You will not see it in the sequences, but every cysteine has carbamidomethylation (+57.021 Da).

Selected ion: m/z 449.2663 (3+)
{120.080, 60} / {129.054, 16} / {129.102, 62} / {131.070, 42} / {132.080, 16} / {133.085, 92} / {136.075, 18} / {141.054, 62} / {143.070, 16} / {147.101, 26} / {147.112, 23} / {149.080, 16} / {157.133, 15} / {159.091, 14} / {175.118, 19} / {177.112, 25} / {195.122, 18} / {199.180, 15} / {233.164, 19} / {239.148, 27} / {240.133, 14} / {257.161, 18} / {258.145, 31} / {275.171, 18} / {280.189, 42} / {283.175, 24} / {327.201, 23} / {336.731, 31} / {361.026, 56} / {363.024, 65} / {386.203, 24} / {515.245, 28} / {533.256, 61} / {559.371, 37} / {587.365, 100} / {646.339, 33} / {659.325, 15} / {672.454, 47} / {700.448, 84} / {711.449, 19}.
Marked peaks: 147.112 (y1), 275.171 (y2), 533.256 (y4), 646.339 (y5), 587.365 (b5), 700.448 (b6), 129.102 (y1-H2O), 257.161 (y2-H2O), 258.145 (y2-NH3), 386.203 (y3-H2O), 515.245 (y4-H2O), 559.371 (a5), 672.454 (a6), 120.080 (imm. F)
Likeliest peptide: IVRAFLIEEQK
Confidence: near certain
Also possible: none close
Modifications: none
Formula: C62H104N16O17
Theoretical neutral mass: 1344.7765 Da
Explained intensity: 46%
Cleavages seen: 5 of 10
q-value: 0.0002
Precursor neutral mass: 1344.777 Da
Residues the ladder does not order: I1-F5

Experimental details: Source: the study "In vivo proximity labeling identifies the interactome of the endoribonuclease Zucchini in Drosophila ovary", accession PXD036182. Sample source (organism): Drosophila melanogaster. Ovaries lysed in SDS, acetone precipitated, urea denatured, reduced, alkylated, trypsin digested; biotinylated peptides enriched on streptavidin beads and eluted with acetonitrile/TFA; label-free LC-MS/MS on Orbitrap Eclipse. Recorded for this sample: material: ovary; extract: streptavidin-enriched biotinylated peptides. Protease: trypsin. Spectra from Orbitrap Eclipse, fragmentation method HCD.